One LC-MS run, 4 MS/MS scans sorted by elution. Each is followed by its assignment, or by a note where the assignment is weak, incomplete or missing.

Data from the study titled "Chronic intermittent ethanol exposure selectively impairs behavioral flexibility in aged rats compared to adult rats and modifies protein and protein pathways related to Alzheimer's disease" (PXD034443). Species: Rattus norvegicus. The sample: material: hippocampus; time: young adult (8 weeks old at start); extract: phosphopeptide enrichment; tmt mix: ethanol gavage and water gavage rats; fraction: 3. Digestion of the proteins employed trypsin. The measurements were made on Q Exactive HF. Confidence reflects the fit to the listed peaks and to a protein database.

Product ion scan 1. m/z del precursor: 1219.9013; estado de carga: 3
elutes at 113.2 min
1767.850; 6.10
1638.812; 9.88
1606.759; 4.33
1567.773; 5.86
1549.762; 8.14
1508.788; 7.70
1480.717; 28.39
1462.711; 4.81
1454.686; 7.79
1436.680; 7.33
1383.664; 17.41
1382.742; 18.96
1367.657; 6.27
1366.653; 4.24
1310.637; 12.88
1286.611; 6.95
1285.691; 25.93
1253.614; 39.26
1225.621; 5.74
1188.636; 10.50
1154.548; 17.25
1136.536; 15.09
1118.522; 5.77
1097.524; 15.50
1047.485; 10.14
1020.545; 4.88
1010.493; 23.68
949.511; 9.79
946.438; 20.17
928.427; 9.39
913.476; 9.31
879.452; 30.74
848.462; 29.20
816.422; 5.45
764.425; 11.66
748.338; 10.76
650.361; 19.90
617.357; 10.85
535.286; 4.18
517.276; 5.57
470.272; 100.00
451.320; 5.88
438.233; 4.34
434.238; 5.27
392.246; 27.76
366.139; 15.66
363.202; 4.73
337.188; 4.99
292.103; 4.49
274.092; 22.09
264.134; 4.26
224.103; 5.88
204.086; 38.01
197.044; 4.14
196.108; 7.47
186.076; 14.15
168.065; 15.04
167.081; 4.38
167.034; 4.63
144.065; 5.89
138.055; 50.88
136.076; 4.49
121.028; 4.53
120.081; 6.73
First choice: (tmtpro)-SPGAFDMSGVGGSLAESVGS(ph)PPPAATPTPT(ph)PPTR
Estimated probability: 0.98
Molecular formula: C146[13C]7H244N38[15N]2O57P2S
Theoretical neutral mass: 3656.6796 Da
Fragment annotation:
1767.850; 6.10 "b16"
1638.812; 9.88 "b15"
1606.759; 4.33 "y16-98"
1567.773; 5.86 "b14"
1549.762; 8.14 "b14-18"
1508.788; 7.70 "unassigned"
1480.717; 28.39 "y14"
1462.711; 4.81 "y14-18"
1454.686; 7.79 "b13"
1436.680; 7.33 "b13-18"
1383.664; 17.41 "y13"
1382.742; 18.96 "y14-98"
1367.657; 6.27 "b12"
1366.653; 4.24 "unassigned"
1310.637; 12.88 "b11"
1286.611; 6.95 "y12"
1285.691; 25.93 "y13-98"
1253.614; 39.26 "b10"
1225.621; 5.74 "a10"
1188.636; 10.50 "y12-98"
1154.548; 17.25 "b9"
1136.536; 15.09 "b9-18"
1118.522; 5.77 "y10"
1097.524; 15.50 "b8"
1047.485; 10.14 "y9"
1020.545; 4.88 "y10-98"
1010.493; 23.68 "b7"
949.511; 9.79 "y9-98"
946.438; 20.17 "y8"
928.427; 9.39 "y8-18"
913.476; 9.31 "unassigned"
879.452; 30.74 "b6"
848.462; 29.20 "y8-98"
816.422; 5.45 "unassigned"
764.425; 11.66 "b5"
748.338; 10.76 "y6"
650.361; 19.90 "y6-98"
617.357; 10.85 "b4"
535.286; 4.18 "internal-PPPAAT"
517.276; 5.57 "unassigned"
470.272; 100.00 "y4"
451.320; 5.88 "unassigned"
438.233; 4.34 "internal-PPAAT"
434.238; 5.27 "internal-PPPAA"
392.246; 27.76 "b1"
366.139; 15.66 "unassigned"
363.202; 4.73 "internal-PPPA"
337.188; 4.99 "internal-PPAA"
292.103; 4.49 "unassigned"
274.092; 22.09 "unassigned"
264.134; 4.26 "unassigned"
224.103; 5.88 "unassigned"
204.086; 38.01 "unassigned"
197.044; 4.14 "unassigned"
196.108; 7.47 "unassigned"
186.076; 14.15 "unassigned"
168.065; 15.04 "unassigned"
167.081; 4.38 "unassigned"
167.034; 4.63 "unassigned"
144.065; 5.89 "unassigned"
138.055; 50.88 "unassigned"
136.076; 4.49 "unassigned"
121.028; 4.53 "unassigned"
120.081; 6.73 "Imm-F"

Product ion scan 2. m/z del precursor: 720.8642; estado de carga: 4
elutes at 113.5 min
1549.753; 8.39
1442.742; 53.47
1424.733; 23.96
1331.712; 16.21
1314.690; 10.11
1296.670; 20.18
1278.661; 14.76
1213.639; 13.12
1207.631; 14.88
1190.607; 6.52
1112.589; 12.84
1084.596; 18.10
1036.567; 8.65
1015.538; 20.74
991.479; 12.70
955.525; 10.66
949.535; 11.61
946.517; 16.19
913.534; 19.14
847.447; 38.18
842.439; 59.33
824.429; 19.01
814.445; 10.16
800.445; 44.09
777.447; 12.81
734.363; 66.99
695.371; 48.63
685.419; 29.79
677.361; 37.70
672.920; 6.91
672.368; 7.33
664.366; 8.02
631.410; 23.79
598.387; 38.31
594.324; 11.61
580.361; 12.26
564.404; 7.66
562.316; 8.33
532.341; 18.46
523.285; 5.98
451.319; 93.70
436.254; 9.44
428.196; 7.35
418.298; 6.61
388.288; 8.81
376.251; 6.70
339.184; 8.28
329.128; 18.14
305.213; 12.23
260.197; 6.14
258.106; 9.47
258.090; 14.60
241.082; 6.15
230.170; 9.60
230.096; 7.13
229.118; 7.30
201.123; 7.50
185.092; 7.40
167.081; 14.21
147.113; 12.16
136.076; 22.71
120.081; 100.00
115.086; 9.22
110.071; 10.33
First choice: (tmtpro)-AADGDLVS(ph)PTTQPC(cam)AVLDSFK(tmtpro)
Estimated probability: 0.98
Molecular formula: C110[13C]14H201N26[15N]4O43PS
Theoretical neutral mass: 2879.4273 Da
Fragment annotation:
1549.753; 8.39 "unassigned"
1442.742; 53.47 "b12-98"
1424.733; 23.96 "unassigned"
1331.712; 16.21 "unassigned"
1314.690; 10.11 "b11-98"
1296.670; 20.18 "unassigned"
1278.661; 14.76 "unassigned"
1213.639; 13.12 "b10-98"
1207.631; 14.88 "unassigned"
1190.607; 6.52 "unassigned"
1112.589; 12.84 "b9-98"
1084.596; 18.10 "unassigned"
1036.567; 8.65 "unassigned"
1015.538; 20.74 "b8-98"
991.479; 12.70 "unassigned"
955.525; 10.66 "unassigned"
949.535; 11.61 "unassigned"
946.517; 16.19 "b7"
913.534; 19.14 "y5"
847.447; 38.18 "b6"
842.439; 59.33 "unassigned"
824.429; 19.01 "unassigned"
814.445; 10.16 "unassigned"
800.445; 44.09 "y4"
777.447; 12.81 "unassigned"
734.363; 66.99 "b5"
695.371; 48.63 "unassigned"
685.419; 29.79 "y3"
677.361; 37.70 "unassigned"
672.920; 6.91 "unassigned"
672.368; 7.33 "unassigned"
664.366; 8.02 "unassigned"
631.410; 23.79 "unassigned"
598.387; 38.31 "y2"
594.324; 11.61 "unassigned"
580.361; 12.26 "unassigned"
564.404; 7.66 "unassigned"
562.316; 8.33 "b3"
532.341; 18.46 "unassigned"
523.285; 5.98 "unassigned"
451.319; 93.70 "y1"
436.254; 9.44 "unassigned"
428.196; 7.35 "internal-PC(cam)AV"
418.298; 6.61 "unassigned"
388.288; 8.81 "unassigned"
376.251; 6.70 "b1"
339.184; 8.28 "unassigned"
329.128; 18.14 "internal-PC(cam)A"
305.213; 12.23 "whole tag"
260.197; 6.14 "unassigned"
258.106; 9.47 "unassigned"
258.090; 14.60 "internal-PC(cam)"
241.082; 6.15 "unassigned"
230.170; 9.60 "unassigned"
230.096; 7.13 "internal-PC(cam)-28"
229.118; 7.30 "internal-DL"
201.123; 7.50 "internal-DL-28"
185.092; 7.40 "unassigned"
167.081; 14.21 "unassigned"
147.113; 12.16 "unassigned"
136.076; 22.71 "unassigned"
120.081; 100.00 "Imm-F"
115.086; 9.22 "unassigned"
110.071; 10.33 "unassigned"

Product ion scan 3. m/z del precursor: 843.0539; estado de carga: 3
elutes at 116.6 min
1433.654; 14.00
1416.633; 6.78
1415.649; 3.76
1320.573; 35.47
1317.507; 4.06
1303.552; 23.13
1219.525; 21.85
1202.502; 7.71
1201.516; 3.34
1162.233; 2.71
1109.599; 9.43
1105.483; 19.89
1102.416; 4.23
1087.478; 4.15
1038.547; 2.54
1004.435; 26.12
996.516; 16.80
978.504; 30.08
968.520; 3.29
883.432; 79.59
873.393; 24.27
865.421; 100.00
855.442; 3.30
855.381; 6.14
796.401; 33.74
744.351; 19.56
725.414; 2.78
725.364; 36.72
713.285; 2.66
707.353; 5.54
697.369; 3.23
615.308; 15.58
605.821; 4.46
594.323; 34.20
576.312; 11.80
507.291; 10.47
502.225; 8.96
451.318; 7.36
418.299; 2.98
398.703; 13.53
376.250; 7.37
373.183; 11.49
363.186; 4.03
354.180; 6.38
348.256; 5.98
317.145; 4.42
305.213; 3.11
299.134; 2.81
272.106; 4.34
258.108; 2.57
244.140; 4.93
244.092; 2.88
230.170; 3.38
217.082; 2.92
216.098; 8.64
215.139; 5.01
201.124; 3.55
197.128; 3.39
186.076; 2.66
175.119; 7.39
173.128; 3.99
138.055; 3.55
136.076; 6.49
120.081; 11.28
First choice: (tmtpro)-AMSMASILTNTMEELEES(ph)R
Estimated probability: 0.99
Molecular formula: C94[13C]7H173N24[15N]2O40PS3
Theoretical neutral mass: 2526.1378 Da
Fragment annotation:
1433.654; 14.00 "y12-98"
1416.633; 6.78 "unassigned"
1415.649; 3.76 "unassigned"
1320.573; 35.47 "y11-98"
1317.507; 4.06 "y10"
1303.552; 23.13 "unassigned"
1219.525; 21.85 "y10-98"
1202.502; 7.71 "unassigned"
1201.516; 3.34 "unassigned"
1162.233; 2.71 "unassigned"
1109.599; 9.43 "b8"
1105.483; 19.89 "y9-98"
1102.416; 4.23 "y8"
1087.478; 4.15 "unassigned"
1038.547; 2.54 "unassigned"
1004.435; 26.12 "y8-98"
996.516; 16.80 "b7"
978.504; 30.08 "b7-18"
968.520; 3.29 "a7"
883.432; 79.59 "b6"
873.393; 24.27 "y7-98"
865.421; 100.00 "b6-18"
855.442; 3.30 "a6"
855.381; 6.14 "unassigned"
796.401; 33.74 "b5"
744.351; 19.56 "y6-98"
725.414; 2.78 "unassigned"
725.364; 36.72 "b4"
713.285; 2.66 "y5"
707.353; 5.54 "b4-18"
697.369; 3.23 "a4"
615.308; 15.58 "y5-98"
605.821; 4.46 "unassigned"
594.323; 34.20 "b3"
576.312; 11.80 "b3-18"
507.291; 10.47 "b2"
502.225; 8.96 "y4-98"
451.318; 7.36 "unassigned"
418.299; 2.98 "unassigned"
398.703; 13.53 "unassigned"
376.250; 7.37 "b1"
373.183; 11.49 "y3-98"
363.186; 4.03 "unassigned"
354.180; 6.38 "unassigned"
348.256; 5.98 "a1"
317.145; 4.42 "internal-TNT"
305.213; 3.11 "whole tag"
299.134; 2.81 "internal-TNT-18"
272.106; 4.34 "unassigned"
258.108; 2.57 "unassigned"
244.140; 4.93 "y2-98"
244.092; 2.88 "unassigned"
230.170; 3.38 "unassigned"
217.082; 2.92 "unassigned"
216.098; 8.64 "internal-TN"
215.139; 5.01 "internal-LT"
201.124; 3.55 "internal-SI"
197.128; 3.39 "internal-LT-18"
186.076; 2.66 "unassigned"
175.119; 7.39 "y1"
173.128; 3.99 "internal-SI-28"
138.055; 3.55 "unassigned"
136.076; 6.49 "unassigned"
120.081; 11.28 "unassigned"

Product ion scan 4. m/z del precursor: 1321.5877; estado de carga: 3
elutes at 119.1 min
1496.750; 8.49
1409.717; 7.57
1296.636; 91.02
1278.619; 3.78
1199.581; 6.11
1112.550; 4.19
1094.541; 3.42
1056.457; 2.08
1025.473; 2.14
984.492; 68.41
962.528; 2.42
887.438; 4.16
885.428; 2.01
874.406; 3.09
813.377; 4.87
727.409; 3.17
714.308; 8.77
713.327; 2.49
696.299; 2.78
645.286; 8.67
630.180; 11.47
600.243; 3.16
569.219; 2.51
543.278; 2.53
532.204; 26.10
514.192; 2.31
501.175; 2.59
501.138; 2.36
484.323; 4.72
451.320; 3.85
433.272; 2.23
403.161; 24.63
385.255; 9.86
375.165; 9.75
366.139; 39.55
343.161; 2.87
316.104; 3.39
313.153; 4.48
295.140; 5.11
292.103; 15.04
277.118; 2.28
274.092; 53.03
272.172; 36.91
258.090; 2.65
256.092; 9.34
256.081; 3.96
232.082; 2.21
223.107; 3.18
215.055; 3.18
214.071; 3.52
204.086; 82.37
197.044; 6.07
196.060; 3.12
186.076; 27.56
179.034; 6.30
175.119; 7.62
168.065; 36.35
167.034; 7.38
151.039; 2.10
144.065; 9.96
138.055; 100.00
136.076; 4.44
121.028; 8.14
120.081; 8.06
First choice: (ac)-S(ph)GSFELSVQDLNDLLSDGSGC(cam)YSLPSQPC(cam)NEVIPR
Estimated probability: 0.60
Other contenders: (ac)-SGS(ph)FELSVQDLNDLLSDGSGC(cam)YSLPSQPC(cam)NEVIPR, 0.25
The doubt is over which residue is modified.
Fragment annotation (best match):
1496.750; 8.49 "y13"
1409.717; 7.57 "y12"
1296.636; 91.02 "y11"
1278.619; 3.78 "y11-18"
1199.581; 6.11 "y10"
1112.550; 4.19 "y9"
1094.541; 3.42 "y9-18"
1056.457; 2.08 "unassigned"
1025.473; 2.14 "unassigned"
984.492; 68.41 "y8"
962.528; 2.42 "unassigned"
887.438; 4.16 "y7"
885.428; 2.01 "unassigned"
874.406; 3.09 "unassigned"
813.377; 4.87 "unassigned"
727.409; 3.17 "y6"
714.308; 8.77 "unassigned"
713.327; 2.49 "internal-PC(cam)NEVI"
696.299; 2.78 "unassigned"
645.286; 8.67 "b6-98"
630.180; 11.47 "b5"
600.243; 3.16 "internal-PC(cam)NEV"
569.219; 2.51 "unassigned"
543.278; 2.53 "unassigned"
532.204; 26.10 "b5-98"
514.192; 2.31 "unassigned"
501.175; 2.59 "internal-PC(cam)NE"
501.138; 2.36 "b4"
484.323; 4.72 "y4"
451.320; 3.85 "unassigned"
433.272; 2.23 "unassigned"
403.161; 24.63 "b4-98"
385.255; 9.86 "y3"
375.165; 9.75 "unassigned"
366.139; 39.55 "unassigned"
343.161; 2.87 "internal-VQD"
316.104; 3.39 "unassigned"
313.153; 4.48 "internal-PSQ"
295.140; 5.11 "internal-PSQ-18"
292.103; 15.04 "unassigned"
277.118; 2.28 "internal-FE"
274.092; 53.03 "unassigned"
272.172; 36.91 "y2"
258.090; 2.65 "internal-PC(cam)"
256.092; 9.34 "b3-98"
256.081; 3.96 "unassigned"
232.082; 2.21 "unassigned"
223.107; 3.18 "unassigned"
215.055; 3.18 "unassigned"
214.071; 3.52 "unassigned"
204.086; 82.37 "unassigned"
197.044; 6.07 "unassigned"
196.060; 3.12 "unassigned"
186.076; 27.56 "unassigned"
179.034; 6.30 "unassigned"
175.119; 7.62 "y1"
168.065; 36.35 "unassigned"
167.034; 7.38 "unassigned"
151.039; 2.10 "unassigned"
144.065; 9.96 "unassigned"
138.055; 100.00 "unassigned"
136.076; 4.44 "Imm-Y"
121.028; 8.14 "unassigned"
120.081; 8.06 "Imm-F"